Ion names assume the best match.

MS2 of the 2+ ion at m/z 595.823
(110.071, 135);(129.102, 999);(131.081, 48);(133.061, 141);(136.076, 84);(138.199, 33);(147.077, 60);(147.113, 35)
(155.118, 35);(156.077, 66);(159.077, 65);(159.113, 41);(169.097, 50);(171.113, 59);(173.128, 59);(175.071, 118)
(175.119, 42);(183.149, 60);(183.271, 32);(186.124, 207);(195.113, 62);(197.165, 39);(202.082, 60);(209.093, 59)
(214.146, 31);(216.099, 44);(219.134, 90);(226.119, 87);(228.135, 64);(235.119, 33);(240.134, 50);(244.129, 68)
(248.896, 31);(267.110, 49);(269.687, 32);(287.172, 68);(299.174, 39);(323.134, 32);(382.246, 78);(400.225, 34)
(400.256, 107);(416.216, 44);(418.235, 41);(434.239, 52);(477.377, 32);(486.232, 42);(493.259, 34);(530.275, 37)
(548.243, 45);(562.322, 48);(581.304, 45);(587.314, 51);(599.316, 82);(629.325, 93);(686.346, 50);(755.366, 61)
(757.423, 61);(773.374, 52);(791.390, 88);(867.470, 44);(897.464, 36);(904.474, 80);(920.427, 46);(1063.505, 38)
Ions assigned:
219.134 → y2
562.322 → y5
791.390 → y7
904.474 → y8
159.077 → b2
287.172 → b3
400.256 → b4
629.325 → b6
757.423 → b7
530.275 → b10^2+
416.216 → y4-H2O
773.374 → y7-H2O
382.246 → b4-H2O
867.470 → b8-H2O
434.239 → b8-H2O^2+
131.081 → a2
587.314 → precursor-NH3^2+
486.232 → int. NDKQ
Rank 1: TGKLNDKQSSL [99%]
PTMs: none
Chemical formula: C49H87N15O19
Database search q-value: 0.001
Protein's organism: Caenorhabditis elegans
Observed mass: 1189.631 Da
Residues the ladder does not order: T1-G2, N5-D6, Q8-S9

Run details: The sample was prepared from Caenorhabditis elegans. Recorded for this sample: strain: syp-4::ha(ie29); gfp::cosa-1(meIs8); genotype: HA-tagged SYP-4, GFP-tagged COSA-1; material: meiotic nuclei from germline; time: young adult (48 hours after L1); medium: peptone-enriched nematode growth medium with E. coli OP50; treatment: bait: anti-HA antibody (SYP-4::HA); extract: anti-HA immunoprecipitation, in-gel digestion. Digestion of the proteins employed chymotrypsin.